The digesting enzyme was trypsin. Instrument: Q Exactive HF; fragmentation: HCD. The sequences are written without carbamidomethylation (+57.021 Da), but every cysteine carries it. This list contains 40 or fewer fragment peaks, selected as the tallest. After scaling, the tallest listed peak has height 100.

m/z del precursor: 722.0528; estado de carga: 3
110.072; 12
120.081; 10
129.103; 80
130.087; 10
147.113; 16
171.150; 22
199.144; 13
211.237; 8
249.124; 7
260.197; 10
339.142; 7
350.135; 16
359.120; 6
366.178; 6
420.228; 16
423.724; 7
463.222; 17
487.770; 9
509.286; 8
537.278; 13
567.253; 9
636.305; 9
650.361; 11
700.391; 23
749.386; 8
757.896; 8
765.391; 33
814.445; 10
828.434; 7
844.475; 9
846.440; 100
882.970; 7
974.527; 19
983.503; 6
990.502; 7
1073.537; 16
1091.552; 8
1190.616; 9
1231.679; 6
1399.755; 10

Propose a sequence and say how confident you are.
#1 VVNSHIDPAGTVKPLTDCLK, 99%

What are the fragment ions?
- 110.072: Imm-H
- 129.103: y1-H2O
- 130.087: y1-NH3
- 147.113: y1
- 171.150: a2
- 199.144: b2
- 260.197: y2
- 339.142: int NSH
- 366.178: int HID
- 420.228: y3
- 423.724: y7^2+
- 487.770: y8^2+
- 509.286: a5
- 537.278: b5
- 636.305: y5
- 650.361: b6
- 700.391: y13^2+
- 749.386: y6
- 757.896: y14^2+
- 765.391: b7
- 814.445: y15^2+
- 828.434: y7-H2O
- 846.440: y7
- 882.970: y16^2+
- 974.527: y8
- 983.503: y18^2+
- 990.502: b10
- 1073.537: b11-H2O
- 1091.552: b11
- 1190.616: b12
- 1231.679: y11
- 1399.755: y13

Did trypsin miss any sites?
Count: 0.

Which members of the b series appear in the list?
b2, b5, b6, b7, b10, b11 and b12.